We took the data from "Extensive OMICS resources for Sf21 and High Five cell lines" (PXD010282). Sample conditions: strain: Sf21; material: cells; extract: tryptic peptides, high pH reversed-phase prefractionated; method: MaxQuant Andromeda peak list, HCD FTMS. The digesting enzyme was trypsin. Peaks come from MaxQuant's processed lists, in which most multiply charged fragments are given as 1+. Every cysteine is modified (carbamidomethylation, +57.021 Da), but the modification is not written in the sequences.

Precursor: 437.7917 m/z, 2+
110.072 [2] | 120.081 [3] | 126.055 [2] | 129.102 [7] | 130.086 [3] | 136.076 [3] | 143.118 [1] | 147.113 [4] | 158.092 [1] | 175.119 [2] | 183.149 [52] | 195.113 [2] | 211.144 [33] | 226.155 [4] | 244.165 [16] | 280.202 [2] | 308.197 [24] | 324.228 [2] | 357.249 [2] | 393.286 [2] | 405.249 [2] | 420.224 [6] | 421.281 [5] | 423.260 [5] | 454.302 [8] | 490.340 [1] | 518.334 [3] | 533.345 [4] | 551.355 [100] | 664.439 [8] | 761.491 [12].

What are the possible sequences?
* LPLPPLPK	0.99

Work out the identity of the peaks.
147.113: y1 | 244.165: y2 | 357.249: y3 | 454.302: y4 | 551.355: y5 | 664.439: y6 | 761.491: y7 | 211.144: b2 | 324.228: b3 | 421.281: b4 | 518.334: b5 | 129.102: y1-H2O | 130.086: y1-NH3 | 226.155: y2-H2O | 183.149: a2 | 393.286: a4 | 490.340: a5 | 195.113: int. PP | 308.197: int. PLP | 405.249: int. PLPP

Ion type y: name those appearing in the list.
y1, y2, y3, y4, y5, y6 and y7.

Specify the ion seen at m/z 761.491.
It is y7 at m/z 761.491: the last 7 residues (PLPPLPK), charge 1+.